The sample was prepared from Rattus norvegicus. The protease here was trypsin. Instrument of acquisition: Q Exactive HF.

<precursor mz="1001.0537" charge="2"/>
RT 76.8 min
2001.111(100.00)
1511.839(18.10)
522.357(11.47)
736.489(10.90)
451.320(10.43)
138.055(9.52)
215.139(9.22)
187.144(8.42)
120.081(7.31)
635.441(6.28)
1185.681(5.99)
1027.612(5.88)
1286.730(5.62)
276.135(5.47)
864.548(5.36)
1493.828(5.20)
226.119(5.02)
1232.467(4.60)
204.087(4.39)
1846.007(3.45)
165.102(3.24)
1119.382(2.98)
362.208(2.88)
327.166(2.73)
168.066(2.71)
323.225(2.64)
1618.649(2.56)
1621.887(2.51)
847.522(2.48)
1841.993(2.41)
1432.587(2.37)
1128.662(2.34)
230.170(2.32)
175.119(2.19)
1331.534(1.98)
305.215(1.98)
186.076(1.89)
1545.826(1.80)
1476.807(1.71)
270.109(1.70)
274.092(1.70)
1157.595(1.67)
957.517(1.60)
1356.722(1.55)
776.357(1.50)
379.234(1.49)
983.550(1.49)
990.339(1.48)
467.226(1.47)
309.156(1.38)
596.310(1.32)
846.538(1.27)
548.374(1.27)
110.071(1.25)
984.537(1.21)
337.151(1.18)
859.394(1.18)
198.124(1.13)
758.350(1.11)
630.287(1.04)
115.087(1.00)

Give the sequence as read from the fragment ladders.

For precursor m/z 1001.0537 and charge 2+: neutral mass 2000.093 Da.

y ladder as read from the C-terminus, with water plus a proton (19.018) as the base:
y1 451.320: +432.302 = K(+304.21)
y2 522.357: +71.037 = A
y3 635.441: +113.084 = L/I
y4 736.489: +101.048 = T
y5 864.548: +128.059 = Q
y6 1027.612: +163.064 = Y
y7 1128.662: +101.050 = T
y8 1185.681: +57.019 = G
y9 1286.730: +101.049 = T
y11 1511.839: +225.109 = a gap that may be P + Q (this step gives no order)
Mass difference, last y ion to MH+: 489.26 = a gap of unknown composition

From a start of one proton (1.007), the b ions read from the N-terminal end:
b2 215.139: +214.132 = a gap that may be L/I + T (this step gives no order)
b3 362.208: +147.069 = F

The complement of y 1511.839 lies 128.06 from b 362.208: Q

These singly charged ions give only part of the sequence: [214.132]FQ[225.109]TGTYQTLAK[TMTpro]. Leu and Ile weigh the same, so both are written L.

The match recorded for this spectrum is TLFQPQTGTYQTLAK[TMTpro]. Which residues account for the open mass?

TL weighs 214.132, for the gap of 214.132.
PQ weighs 225.111, for the gap of 225.109.
Calculated mass 2000.090 Da; observed 2000.093 Da.

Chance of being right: 0.99
Peak annotations:
  2001.111 parent+
  1511.839 y_11+
  522.357 y_2+
  736.489 y_4+
  451.320 y_1+
  215.139 b_2+
  187.144 a_2+
  120.081 imm F
  635.441 y_3+
  1185.681 y_8+
  1027.612 y_6+
  1286.730 y_9+
  864.548 y_5+
  1493.828 y_11-H2O+
  362.208 b_3+
  327.166 int PQT
  1621.887 y_12-H2O+
  847.522 y_5-NH3+
  1128.662 y_7+
  305.215 cleaved tag
  309.156 int PQT-H2O
  846.538 y_5-H2O+